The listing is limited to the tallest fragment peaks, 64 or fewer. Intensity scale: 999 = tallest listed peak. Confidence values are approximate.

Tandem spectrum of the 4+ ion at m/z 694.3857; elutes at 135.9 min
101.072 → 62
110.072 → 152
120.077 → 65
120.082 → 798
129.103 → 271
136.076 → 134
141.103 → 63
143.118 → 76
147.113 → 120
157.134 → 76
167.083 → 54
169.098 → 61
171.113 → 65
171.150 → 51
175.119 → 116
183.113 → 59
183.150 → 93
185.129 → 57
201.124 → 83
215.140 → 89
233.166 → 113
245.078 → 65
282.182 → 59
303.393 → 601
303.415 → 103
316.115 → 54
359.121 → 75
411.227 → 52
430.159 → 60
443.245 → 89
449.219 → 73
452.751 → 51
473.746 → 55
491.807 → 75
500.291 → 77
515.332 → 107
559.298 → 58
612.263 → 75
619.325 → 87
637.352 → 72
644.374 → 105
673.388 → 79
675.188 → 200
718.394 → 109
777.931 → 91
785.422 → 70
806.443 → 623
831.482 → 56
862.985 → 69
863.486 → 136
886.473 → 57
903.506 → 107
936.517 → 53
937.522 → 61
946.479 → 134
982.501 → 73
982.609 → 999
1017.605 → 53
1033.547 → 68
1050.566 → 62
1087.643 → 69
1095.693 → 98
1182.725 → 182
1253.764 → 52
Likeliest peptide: QFKLPSTTFIGGDEASLPLKEILNR (strong, 90%)
PTMs: none; Chemical formula: C126H204N32O38; Precursor error: +4.4 ppm; Matched intensity: 55%; Cleavages seen: 11 of 24; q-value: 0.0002; Taxon: Drosophila melanogaster
Explained peaks: 101.072 -> a1, 120.082 -> Imm-F, 143.118 -> int. IG-CO, 171.113 -> int. IG, 175.119 -> y1, 183.113 -> int. SL-H2O, 201.124 -> int. SL, 245.078 -> int. DE, 316.115 -> int. DEA, 359.121 -> int. GGDE, 443.245 -> b8-H2O++, 491.807 -> y8++, 500.291 -> b4-NH3, 515.332 -> y4, 644.374 -> y5, 777.931 -> y14++, 785.422 -> b7-NH3, 806.443 -> y15++, 862.985 -> y16++, 863.486 -> y16++ M+1, 886.473 -> b8-NH3, 936.517 -> y17++, 982.609 -> y8, 1033.547 -> b9-NH3, 1050.566 -> b9, 1095.693 -> y9, 1182.725 -> y10, 1253.764 -> y11

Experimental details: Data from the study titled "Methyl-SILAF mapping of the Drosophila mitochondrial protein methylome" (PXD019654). The sample was obtained from Drosophila melanogaster. The proteins underwent trypsin digestion. Note that fragmentation was by HCD.